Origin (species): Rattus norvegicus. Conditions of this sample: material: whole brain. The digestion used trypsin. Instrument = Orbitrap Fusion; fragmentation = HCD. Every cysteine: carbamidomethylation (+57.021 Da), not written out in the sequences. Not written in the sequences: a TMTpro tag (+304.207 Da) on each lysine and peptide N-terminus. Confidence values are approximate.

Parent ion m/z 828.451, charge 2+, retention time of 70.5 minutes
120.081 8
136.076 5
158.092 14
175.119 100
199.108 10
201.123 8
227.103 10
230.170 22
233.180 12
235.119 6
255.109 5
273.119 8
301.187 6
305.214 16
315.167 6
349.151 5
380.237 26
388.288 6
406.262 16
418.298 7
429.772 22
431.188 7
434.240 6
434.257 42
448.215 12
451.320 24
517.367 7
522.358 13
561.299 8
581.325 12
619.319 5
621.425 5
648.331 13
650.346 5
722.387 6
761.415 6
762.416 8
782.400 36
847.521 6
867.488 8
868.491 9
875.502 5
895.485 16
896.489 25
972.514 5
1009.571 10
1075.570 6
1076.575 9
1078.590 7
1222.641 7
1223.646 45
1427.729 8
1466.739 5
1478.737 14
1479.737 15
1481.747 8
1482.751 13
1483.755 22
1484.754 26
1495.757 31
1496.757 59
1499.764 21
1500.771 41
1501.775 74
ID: EFSNLISLGTDR
Confidence: 0.99
Elemental formula: C66[13C]7H119N17[15N]2O24 | Explained intensity: 35% | Neutral mass: 1654.887 Da
Ion assignments:
120.081 8 Imm-F
136.076 5 unassigned
158.092 14 y1-NH3
175.119 100 y1
199.108 10 unassigned
201.123 8 unassigned
227.103 10 unassigned
230.170 22 unassigned
233.180 12 unassigned
235.119 6 unassigned
255.109 5 unassigned
273.119 8 y2-NH3
301.187 6 unassigned
305.214 16 whole tag
315.167 6 int(SNL)
349.151 5 int(FSN)
380.237 26 unassigned
388.288 6 unassigned
406.262 16 a1
418.298 7 unassigned
429.772 22 unassigned
431.188 7 y4-NH3
434.240 6 unassigned
434.257 42 b1
448.215 12 y4
451.320 24 unassigned
517.367 7 unassigned
522.358 13 unassigned
561.299 8 y5
581.325 12 b2
619.319 5 unassigned
621.425 5 unassigned
648.331 13 y6
650.346 5 b3-H2O
722.387 6 unassigned
761.415 6 y7
762.416 8 unassigned
782.400 36 b4
847.521 6 unassigned
867.488 8 a5
868.491 9 a5 13C
875.502 5 unassigned
895.485 16 b5
896.489 25 unassigned
972.514 5 unassigned
1009.571 10 unassigned
1075.570 6 y10
1076.575 9 unassigned
1078.590 7 unassigned
1222.641 7 y11
1223.646 45 unassigned
1427.729 8 unassigned
1466.739 5 unassigned
1478.737 14 unassigned
1479.737 15 unassigned
1481.747 8 unassigned
1482.751 13 unassigned
1483.755 22 unassigned
1484.754 26 unassigned
1495.757 31 unassigned
1496.757 59 unassigned
1499.764 21 unassigned
1500.771 41 unassigned
1501.775 74 unassigned